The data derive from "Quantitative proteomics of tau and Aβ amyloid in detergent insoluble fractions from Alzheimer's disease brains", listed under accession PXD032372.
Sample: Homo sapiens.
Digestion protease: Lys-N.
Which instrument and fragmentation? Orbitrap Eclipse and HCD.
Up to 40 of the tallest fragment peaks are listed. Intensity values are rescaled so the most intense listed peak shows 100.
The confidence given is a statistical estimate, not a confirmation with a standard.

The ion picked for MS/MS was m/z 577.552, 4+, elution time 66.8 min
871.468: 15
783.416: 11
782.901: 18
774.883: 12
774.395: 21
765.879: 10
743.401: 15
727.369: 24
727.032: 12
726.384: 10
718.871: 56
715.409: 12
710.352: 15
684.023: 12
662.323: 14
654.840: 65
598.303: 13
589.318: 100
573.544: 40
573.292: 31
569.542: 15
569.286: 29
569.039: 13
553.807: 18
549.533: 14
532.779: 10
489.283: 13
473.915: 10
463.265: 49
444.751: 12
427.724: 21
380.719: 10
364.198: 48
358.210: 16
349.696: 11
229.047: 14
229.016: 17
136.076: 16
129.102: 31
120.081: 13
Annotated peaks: y8 2+ = 489.283 | y9 2+ +E = 553.807 | y10 2+ +A = 589.318 | y11 2+ +M = 654.840 | y12 2+ +Q = 718.871 | y13 2+ +Q = 782.901 | y17 3+ = 684.023 | y18 3+ +E = 727.032 | b6 = 743.401 | b7 +Q = 871.468 | b13 2+ = 765.879 | y12-NH3 2+ = 710.352 | y13-NH3 2+ = 774.395 | b6-NH3 = 726.384 | b7-NH3 2+ = 427.724 | a6 = 715.409 | prec-NH3 4+ = 573.292 | imm F = 120.081 | prec-NH3 4+ M+1 = 573.544 | y18 3+ M+1 = 727.369
Peptide call: KERESLQQMAEVTREGFRL
Confidence: 0.99
Molecular formula: C97H163N31O32S
Theoretical neutral mass: 2306.1801 Da
Backbone bonds with an ion: 9 of 18
Organism: Homo sapiens
Measured neutral mass: 2306.179 Da
Order not fixed by the main ion series: R3-L6, V12-T13, R14-L19